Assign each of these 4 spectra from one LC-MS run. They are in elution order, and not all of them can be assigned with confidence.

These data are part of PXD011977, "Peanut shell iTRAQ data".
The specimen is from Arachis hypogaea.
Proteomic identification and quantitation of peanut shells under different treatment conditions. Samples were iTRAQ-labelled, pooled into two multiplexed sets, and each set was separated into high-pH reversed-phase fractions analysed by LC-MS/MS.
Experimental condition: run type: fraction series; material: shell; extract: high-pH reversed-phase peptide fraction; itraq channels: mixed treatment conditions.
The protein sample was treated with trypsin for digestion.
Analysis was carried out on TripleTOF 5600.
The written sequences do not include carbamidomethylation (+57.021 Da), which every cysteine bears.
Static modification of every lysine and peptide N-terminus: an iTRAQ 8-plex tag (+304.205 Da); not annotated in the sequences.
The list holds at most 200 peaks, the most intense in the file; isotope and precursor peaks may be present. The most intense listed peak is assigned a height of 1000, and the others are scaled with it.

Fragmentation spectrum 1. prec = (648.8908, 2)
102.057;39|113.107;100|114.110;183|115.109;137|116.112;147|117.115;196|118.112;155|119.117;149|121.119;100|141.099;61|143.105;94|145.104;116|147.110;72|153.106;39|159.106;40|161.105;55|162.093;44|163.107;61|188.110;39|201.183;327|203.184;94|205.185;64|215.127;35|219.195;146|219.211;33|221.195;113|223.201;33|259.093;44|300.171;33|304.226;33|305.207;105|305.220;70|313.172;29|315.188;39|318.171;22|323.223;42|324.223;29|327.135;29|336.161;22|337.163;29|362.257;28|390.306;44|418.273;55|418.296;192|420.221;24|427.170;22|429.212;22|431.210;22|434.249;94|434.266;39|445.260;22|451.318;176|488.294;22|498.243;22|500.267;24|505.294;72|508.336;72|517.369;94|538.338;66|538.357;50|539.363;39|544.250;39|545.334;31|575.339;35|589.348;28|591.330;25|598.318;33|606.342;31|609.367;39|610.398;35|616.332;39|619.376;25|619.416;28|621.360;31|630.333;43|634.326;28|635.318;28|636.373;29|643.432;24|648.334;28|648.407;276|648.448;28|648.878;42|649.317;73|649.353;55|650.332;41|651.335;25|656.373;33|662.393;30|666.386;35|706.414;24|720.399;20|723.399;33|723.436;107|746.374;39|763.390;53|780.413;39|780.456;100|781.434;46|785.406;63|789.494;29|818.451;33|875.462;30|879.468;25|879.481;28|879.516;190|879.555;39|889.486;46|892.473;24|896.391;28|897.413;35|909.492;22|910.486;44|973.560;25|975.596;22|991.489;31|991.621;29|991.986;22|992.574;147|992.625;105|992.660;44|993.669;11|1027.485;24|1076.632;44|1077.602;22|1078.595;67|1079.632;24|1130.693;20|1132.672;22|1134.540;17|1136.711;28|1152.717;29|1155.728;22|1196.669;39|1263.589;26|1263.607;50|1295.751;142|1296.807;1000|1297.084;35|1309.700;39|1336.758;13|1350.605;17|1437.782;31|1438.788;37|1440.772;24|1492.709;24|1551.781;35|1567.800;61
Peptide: IVGSQGK
Posterior probability: 95%
Ion assignments: reporter 113.107; reporter 114.110; reporter 115.109; reporter 116.112; reporter 117.115; reporter 118.112; reporter 119.117; reporter 121.119; a1 390.306; b1 418.296; y1 451.318; y2 508.336; b2 517.369; y3-NH3 619.376; y4-NH3 706.414; y4 723.436; y5 780.456; b5 789.494; y6 879.516; prec 1296.807

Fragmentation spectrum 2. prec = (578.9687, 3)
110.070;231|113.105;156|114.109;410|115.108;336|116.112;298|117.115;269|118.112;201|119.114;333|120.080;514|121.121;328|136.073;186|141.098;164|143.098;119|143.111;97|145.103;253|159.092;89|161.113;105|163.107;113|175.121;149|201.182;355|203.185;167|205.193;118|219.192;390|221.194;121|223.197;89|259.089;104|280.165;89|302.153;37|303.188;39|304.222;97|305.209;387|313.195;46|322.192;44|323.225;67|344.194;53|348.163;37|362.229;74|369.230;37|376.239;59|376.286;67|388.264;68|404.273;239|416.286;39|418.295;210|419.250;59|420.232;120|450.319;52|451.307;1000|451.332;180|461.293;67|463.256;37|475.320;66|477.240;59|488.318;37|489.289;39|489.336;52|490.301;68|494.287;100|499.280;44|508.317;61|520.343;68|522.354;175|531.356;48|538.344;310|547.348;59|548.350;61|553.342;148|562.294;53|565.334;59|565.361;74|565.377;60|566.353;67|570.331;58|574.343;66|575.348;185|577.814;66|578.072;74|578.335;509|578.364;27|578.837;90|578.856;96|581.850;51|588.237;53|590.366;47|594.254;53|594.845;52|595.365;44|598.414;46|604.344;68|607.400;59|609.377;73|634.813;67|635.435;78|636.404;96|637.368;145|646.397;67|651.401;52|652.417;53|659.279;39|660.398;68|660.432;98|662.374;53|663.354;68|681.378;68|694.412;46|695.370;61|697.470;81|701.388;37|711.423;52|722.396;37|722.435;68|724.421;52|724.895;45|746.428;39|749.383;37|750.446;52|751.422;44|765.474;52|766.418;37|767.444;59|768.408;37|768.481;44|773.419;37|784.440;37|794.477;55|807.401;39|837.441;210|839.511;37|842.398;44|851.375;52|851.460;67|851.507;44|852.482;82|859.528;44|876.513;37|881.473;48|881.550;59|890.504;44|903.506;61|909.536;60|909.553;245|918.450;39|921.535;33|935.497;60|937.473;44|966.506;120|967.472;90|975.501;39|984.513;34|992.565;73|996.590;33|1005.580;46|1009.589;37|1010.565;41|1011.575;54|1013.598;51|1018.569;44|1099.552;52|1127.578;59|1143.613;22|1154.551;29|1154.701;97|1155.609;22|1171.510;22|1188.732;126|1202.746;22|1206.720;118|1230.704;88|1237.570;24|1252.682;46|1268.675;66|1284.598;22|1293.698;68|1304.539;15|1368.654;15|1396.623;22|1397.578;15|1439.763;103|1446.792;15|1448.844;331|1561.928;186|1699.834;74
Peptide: VGNFDFDANK
Posterior probability: 95%
Ion assignments: reporter 113.105; reporter 114.109; reporter 115.108; reporter 116.112; reporter 117.115; reporter 118.112; reporter 119.114; reporter 121.121; intact tag 305.209; a1 376.286; b1 404.273; y1 451.307; b2 461.293; a3 547.348; y2-NH3 548.350; y2 565.361; b3 575.348; y3 636.404; a4 694.412; b4 722.435; y4 751.422; b5 837.441; y5-NH3 881.473; b6-H2O 966.506; b6-NH3 967.472; b6 984.513; b7 1099.552; b9 1284.598

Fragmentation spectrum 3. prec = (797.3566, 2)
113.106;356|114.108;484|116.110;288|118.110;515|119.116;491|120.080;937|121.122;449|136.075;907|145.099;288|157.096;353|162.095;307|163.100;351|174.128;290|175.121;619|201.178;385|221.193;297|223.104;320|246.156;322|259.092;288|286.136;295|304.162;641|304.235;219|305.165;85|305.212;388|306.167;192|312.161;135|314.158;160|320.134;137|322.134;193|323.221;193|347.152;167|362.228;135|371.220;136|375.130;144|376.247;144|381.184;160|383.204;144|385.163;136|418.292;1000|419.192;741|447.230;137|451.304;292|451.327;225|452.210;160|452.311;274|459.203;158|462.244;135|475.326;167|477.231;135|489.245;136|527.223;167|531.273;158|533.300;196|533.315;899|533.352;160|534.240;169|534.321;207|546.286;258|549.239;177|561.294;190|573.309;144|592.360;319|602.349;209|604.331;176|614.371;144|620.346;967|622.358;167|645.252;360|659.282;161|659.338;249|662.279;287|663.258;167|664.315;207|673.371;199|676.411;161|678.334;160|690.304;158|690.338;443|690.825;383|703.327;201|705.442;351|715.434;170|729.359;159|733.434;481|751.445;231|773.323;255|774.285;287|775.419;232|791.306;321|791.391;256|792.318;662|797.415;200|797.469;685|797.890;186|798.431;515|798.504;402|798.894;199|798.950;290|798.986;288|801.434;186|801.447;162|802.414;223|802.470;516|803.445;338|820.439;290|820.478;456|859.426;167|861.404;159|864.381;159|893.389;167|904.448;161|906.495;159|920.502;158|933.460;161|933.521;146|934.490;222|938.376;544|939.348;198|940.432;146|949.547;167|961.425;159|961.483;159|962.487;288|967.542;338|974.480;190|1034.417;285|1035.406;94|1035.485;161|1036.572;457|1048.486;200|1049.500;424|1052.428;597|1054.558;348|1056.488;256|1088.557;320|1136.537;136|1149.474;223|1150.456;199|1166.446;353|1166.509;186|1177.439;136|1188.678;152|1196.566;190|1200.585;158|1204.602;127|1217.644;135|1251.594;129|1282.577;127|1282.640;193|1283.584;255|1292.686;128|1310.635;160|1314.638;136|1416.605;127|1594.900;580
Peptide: no peptide assigned

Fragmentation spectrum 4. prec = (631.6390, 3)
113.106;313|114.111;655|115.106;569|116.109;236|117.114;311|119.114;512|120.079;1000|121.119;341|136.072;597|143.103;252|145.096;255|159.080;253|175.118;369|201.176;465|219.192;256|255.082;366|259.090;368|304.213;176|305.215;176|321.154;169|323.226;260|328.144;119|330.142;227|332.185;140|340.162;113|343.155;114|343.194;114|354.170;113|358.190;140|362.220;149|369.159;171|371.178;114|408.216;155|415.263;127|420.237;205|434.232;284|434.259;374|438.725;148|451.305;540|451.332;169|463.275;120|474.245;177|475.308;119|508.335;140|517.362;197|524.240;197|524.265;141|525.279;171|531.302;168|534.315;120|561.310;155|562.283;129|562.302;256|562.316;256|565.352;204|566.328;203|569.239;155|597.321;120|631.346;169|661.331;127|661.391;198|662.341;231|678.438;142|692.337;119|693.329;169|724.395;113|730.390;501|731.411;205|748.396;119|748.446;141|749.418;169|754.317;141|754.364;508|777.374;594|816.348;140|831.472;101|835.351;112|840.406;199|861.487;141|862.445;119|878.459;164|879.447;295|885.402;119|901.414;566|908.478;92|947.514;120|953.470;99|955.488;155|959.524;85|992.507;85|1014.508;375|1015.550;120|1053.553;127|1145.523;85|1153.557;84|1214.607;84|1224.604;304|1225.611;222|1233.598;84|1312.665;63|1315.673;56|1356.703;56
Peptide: EQVSMLFTEWYR
Posterior probability: 95%
Ion assignments: reporter 113.106; reporter 114.111; reporter 115.106; reporter 116.109; reporter 117.114; reporter 119.114; reporter 121.119; y1 175.118; intact tag 305.215; y2-NH3 321.154; y5-NH3++ 369.159; b1 434.259; y3 524.265; a2 534.315; b2 562.316; b3 661.391; b4-H2O 730.390; b4-NH3 731.411; b4 748.396; y5 754.364; b5-NH3 862.445; b5 879.447; y6 901.414; b6 992.507; y7 1014.508; y8 1145.523; y9-H2O 1214.607